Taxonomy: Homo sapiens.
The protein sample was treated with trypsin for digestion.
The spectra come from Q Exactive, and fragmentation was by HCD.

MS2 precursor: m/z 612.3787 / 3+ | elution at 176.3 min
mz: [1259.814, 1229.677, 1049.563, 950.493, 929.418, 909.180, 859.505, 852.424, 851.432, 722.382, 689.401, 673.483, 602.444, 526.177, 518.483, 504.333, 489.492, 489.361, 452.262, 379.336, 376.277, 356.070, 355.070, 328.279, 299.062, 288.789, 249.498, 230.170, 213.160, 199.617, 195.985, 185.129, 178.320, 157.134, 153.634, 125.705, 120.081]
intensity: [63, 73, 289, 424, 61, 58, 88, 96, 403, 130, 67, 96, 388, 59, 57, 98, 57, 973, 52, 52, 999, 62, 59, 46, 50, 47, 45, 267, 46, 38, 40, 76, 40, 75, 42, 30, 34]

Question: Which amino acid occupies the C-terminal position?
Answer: Lysine, K.

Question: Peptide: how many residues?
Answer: The peptide has 15 residues.

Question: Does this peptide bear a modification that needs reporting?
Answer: Yes: a TMT 6/10/11-plex tag on K15.

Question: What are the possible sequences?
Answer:
- ALTGHLEEVVLALLK[TMT6plex] | 99%

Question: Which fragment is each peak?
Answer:
a2: 157.134
b2: 185.129
int(VL): 213.160
whole tag: 230.170
y1: 376.277
y2: 489.361
y3: 602.444
y4: 673.483
b7: 722.382
b8: 851.432
b9: 950.493
b10: 1049.563

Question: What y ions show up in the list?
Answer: y1, y2, y3 and y4.